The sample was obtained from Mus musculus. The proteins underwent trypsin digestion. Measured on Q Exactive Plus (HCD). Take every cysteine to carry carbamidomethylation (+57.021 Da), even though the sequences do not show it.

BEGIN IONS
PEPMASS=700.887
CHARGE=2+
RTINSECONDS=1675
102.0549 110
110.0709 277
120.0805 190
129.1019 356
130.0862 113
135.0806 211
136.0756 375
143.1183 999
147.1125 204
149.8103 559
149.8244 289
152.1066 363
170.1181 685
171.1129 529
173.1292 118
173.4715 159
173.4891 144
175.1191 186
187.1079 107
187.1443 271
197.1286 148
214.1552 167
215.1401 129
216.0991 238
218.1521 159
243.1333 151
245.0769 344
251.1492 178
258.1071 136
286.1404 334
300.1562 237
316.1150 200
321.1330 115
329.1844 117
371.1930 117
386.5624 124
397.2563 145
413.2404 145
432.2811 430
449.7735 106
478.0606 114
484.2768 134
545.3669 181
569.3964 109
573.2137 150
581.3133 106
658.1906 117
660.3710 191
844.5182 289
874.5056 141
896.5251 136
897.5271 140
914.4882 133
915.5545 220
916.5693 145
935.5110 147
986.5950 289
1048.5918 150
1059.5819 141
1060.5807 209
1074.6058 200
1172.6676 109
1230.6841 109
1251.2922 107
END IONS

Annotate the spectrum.
102.0549 → imm(E)
129.1019 → y1-H2O
130.0862 → y1-NH3
143.1183 → a2
147.1125 → y1
171.1129 → b2
218.1521 → y2
258.1071 → AAD internal
286.1404 → b3
300.1562 → DAL internal
316.1150 → DEA internal
371.1930 → ADAL internal
413.2404 → DALL internal
432.2811 → y3
449.7735 → y8-NH3(2+)
545.3669 → y4
844.5182 → y7
897.5271 → y8-H2O
915.5545 → y8
986.5950 → y9

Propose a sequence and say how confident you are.
AVDEAADALLK[hydroxyisobutyryl]AK (highly likely)

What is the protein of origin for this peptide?
MICOS complex subunit Mic60 (Immt, Q8CAQ8), residues 286 to 298.

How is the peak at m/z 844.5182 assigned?
m/z 844.5182 is identified as y7, representing the last 7 residues (DALLKAK), charge 1+.